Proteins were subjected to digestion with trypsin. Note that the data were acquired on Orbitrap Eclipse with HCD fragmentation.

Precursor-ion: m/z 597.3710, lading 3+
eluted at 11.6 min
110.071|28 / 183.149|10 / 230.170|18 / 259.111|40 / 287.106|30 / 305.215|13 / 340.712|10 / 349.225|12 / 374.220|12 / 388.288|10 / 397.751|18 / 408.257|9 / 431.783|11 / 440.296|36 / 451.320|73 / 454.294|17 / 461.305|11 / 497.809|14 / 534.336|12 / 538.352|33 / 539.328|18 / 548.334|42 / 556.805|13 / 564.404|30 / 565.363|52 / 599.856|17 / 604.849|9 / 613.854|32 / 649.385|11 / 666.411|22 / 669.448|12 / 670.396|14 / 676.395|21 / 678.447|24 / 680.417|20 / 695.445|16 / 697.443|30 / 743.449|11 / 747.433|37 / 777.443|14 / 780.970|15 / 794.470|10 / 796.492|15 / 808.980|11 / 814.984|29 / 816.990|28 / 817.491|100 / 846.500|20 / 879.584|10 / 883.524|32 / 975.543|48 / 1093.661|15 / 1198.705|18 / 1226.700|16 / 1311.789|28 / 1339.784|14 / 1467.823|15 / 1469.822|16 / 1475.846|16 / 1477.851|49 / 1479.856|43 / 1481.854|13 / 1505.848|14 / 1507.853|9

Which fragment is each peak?
451.320: y1+ +K[TMTpro] | 564.404: y2+ +I | 695.445: y3+ +M | 796.492: y4+ +T | 883.524: y5+ +S | 1093.661: y7+ +PI | 697.443: b3+ +[TMTpro]-RVH | 349.225: b3++ | 397.751: b4++ +P | 454.294: b5++ +I | 497.809: b6++ +S | 548.334: b7++ +T | 1226.700: b8+ +M | 613.854: b8++ | 1339.784: b9+ +I | 670.396: b9++ | 1311.789: y9-H2O+ | 680.417: b3-NH3+ | 340.712: b3-NH3++ | 539.328: b7-H2O++ | 604.849: b8-H2O++ | 669.448: a3+ | 1198.705: a8+ | 110.071: H immonium | 305.215: whole tag

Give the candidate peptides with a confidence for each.
  [TMTpro]-RVHPISTMIK[TMTpro] - 0.99

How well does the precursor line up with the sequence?
The theoretical value, m/z 597.3704, yields a relative error of +1.0 ppm.

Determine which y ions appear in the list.
y1, y2, y3, y4, y5 and y7.

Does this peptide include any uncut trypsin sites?
Count: 1. Location: after R1.